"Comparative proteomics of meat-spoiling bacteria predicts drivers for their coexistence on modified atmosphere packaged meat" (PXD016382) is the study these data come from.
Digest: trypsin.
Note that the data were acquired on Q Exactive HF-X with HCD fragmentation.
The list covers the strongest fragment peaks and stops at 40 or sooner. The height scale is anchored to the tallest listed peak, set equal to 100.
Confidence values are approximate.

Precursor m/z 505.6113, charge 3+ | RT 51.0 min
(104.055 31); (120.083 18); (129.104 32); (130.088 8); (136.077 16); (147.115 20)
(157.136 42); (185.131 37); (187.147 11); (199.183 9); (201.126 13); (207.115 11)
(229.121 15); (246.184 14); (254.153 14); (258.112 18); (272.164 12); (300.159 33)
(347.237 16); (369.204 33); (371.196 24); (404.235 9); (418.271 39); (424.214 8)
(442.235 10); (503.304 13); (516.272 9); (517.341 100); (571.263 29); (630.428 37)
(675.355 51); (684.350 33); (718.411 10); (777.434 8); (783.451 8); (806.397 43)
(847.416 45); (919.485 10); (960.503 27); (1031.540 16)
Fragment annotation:
mz,ion
369.20,y3 +HGR
571.26,y5 +SD
684.35,y6 +L
847.42,y7 +Y
424.21,y7^2
960.50,y8 +L
1031.54,y9 +A
516.27,y9^2
185.13,b2 +IA
371.20,b4 +AD
157.14,a2
258.11,internal AAD
300.16,internal ADL
136.08,Imm-Y
Interpretation: IAADLALYLSDHGR (very high)
Modified residues: none
Formula: C67H107N19O21
Explained intensity: 40%
Backbone bonds with an ion: 8 of 13
Precursor neutral mass: 1513.812 Da
Order not shown by the fragments: I1-A2, A3-D4, S10-D11, H12-R14